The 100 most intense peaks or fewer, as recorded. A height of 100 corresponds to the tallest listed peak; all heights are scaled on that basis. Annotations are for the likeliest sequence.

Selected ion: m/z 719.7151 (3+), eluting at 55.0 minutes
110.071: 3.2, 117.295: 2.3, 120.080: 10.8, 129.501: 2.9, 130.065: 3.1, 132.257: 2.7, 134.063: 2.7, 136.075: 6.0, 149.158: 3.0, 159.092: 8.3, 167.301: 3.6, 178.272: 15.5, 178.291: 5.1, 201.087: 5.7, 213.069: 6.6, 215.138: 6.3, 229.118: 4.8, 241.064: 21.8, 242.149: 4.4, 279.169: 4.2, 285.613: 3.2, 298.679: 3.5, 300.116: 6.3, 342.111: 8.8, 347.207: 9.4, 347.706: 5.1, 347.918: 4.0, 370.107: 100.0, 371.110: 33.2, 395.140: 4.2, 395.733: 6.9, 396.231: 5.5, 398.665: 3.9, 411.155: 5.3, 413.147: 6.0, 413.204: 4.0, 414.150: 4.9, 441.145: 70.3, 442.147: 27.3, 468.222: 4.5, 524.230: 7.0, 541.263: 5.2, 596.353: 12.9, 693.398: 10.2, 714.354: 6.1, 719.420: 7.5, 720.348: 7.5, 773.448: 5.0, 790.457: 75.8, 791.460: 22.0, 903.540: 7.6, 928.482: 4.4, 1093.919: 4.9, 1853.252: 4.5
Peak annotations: 596.353 y5; 298.679 y5^2+; 693.398 y6; 347.207 y6^2+; 790.457 y7; 395.733 y7^2+; 903.540 y8; 714.354 b6; 468.222 b4-H2O; 215.138 a2; 300.116 int(PSD); 413.204 int(VEPS); 541.263 int(PSDLQ); 159.092 imm(W); 347.706 y6^2+ 13C; 396.231 y7^2+ 13C; 791.460 y7 13C
Putative peptide: EIWGVEPSDLQIPPPNIPR
Confidence: 90%
Error: -1.5 ppm
Intensity explained: 32%
Bond coverage: 5 of 18
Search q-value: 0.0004
Protein match: Glycogen phosphorylase, brain form (PYGB, P11216)
Taxon: Homo sapiens

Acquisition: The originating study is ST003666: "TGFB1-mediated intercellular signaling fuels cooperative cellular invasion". Organism(s): Homo sapiens. The sample: material: conditioned medium; strain: leader subpopulation. Proteolysis was carried out with trypsin. The peptide ions were fragmented by HCD; the mass spectrometer was Thermo Orbitrap Fusion Lumos Tribrid.